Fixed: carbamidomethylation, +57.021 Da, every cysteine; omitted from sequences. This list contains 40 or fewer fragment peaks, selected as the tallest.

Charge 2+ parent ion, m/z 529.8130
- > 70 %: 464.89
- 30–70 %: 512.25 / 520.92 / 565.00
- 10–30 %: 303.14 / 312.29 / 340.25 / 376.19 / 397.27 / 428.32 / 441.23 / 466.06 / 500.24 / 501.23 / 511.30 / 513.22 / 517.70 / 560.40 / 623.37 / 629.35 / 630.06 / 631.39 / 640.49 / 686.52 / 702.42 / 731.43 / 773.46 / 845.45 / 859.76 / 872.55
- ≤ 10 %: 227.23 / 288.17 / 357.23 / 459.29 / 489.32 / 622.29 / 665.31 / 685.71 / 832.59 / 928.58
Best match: VSVAAAALSAAK
How sure: near certain
Next best: nothing close
Chemical formula: C46H83N13O15 | Precursor error: -1.6 ppm | Protein's organism: Myxococcus xanthus | Observed mass: 1057.611 Da
Assigned peaks: 376.19 y4, 489.32 y5, 560.40 y6, 631.39 y7, 702.42 y8, 773.46 y9, 872.55 y10, 357.23 b4, 428.32 b5, 665.31 b8-H2O, 520.92 parent-H2O^2+

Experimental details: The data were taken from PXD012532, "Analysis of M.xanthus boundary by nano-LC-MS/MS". Species: Myxococcus xanthus DK 1622. Sample conditions: strain: DK1622; material: colony cells from interaction zone; medium: CTT agar (1.5%); pairing: wild type with wild type (non-boundary); genotype: wild type. Protein digestion was performed with trypsin. Spectra were recorded on LTQ Orbitrap Velos using CID fragmentation. MS2 resolution: low (0.5 m/z tolerance).